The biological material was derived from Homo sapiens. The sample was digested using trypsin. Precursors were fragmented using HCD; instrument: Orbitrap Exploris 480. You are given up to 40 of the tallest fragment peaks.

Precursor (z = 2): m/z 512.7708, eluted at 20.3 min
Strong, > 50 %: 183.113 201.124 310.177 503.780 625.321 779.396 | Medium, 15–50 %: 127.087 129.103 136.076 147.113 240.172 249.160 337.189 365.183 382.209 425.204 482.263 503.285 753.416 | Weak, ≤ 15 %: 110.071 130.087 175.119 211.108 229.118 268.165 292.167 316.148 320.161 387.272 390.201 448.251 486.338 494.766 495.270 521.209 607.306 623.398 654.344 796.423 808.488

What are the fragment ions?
{"y5": 625.321, "y2": 310.177, "y6-NH3": 779.396, "a2": 201.124, "immonium Y": 136.076, "y1-H2O": 129.103, "y1": 147.113, "y3": 425.204, "b3-H2O": 382.209, "y6": 796.423, "b2-H2O": 211.108, "y1-NH3": 130.087, "y6-NH3 2+": 390.201, "b2": 229.118, "y2-H2O": 292.167, "y7 2+": 448.251, "y5-H2O": 607.306, "internal-LSD": 316.148}

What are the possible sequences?
EVK[+43.0058]LSDYK (confidence 90%)

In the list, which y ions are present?
y1, y2, y3, y5, y6 and y7.

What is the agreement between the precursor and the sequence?
Calculated m/z 512.7691 implies an error of +3.3 ppm.

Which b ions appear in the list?
b2.